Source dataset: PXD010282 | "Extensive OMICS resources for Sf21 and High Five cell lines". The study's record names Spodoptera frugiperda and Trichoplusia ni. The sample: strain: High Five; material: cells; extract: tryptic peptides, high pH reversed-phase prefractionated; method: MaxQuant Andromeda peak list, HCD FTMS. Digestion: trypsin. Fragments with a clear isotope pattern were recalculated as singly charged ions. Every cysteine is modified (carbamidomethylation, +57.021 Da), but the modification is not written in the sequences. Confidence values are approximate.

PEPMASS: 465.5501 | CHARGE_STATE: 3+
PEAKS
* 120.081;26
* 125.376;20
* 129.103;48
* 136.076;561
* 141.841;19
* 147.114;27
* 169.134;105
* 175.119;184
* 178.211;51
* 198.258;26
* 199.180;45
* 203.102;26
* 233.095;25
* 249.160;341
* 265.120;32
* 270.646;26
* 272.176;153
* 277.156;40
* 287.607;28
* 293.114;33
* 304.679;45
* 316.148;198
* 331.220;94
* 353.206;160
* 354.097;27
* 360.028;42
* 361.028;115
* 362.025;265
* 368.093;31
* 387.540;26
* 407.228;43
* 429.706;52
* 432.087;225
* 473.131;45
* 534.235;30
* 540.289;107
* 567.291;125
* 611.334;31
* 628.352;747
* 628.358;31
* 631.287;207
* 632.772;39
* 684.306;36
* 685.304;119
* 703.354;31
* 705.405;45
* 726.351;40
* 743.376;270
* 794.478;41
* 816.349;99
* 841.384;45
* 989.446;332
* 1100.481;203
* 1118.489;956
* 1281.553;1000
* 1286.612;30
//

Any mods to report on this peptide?
The answer is no.

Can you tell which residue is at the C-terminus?
Arginine (R)

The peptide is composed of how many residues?
11 amino acid residues.

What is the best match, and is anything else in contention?
1. LYEMDDAPERR - 99%

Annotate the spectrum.
175.119 → y1
331.220 → y2
628.352 → y5
743.376 → y6
429.706 → y7++
989.446 → y8
1118.489 → y9
1281.553 → y10
277.156 → b2
540.289 → y4-NH3
270.646 → y4-NH3++
726.351 → y6-NH3
841.384 → y7-NH3
1100.481 → y9-H2O
632.772 → y10-NH3++
249.160 → a2
265.120 → int(YE-CO)
293.114 → int(YE)
136.076 → imm(Y)

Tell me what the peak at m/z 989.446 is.
Assignment for m/z 989.446: y8, i.e. the last 8 residues (MDDAPERR), charge 1+.

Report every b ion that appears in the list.
b2.

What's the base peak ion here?
Assignment for m/z 1281.553: y10, i.e. the last 10 residues (YEMDDAPERR), charge 1+.

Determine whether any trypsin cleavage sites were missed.
The count is 1, after R10.